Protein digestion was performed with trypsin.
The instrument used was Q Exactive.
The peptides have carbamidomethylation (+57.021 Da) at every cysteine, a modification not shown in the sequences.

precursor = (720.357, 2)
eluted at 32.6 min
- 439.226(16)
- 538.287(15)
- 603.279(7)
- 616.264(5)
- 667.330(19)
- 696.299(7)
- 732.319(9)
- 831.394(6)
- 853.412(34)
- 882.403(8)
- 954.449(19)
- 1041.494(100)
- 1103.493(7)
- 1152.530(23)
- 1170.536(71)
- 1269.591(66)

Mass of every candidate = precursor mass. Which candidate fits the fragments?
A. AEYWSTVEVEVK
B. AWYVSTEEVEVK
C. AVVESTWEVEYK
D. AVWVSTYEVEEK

C; AVVESTWEVEYK.

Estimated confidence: almost certain, 99%
Labelled peaks:
  439.226 y3
  538.287 y4
  667.330 y5
  853.412 y6
  954.449 y7
  1041.494 y8
  1152.530 y9-H2O
  1170.536 y9
  1269.591 y10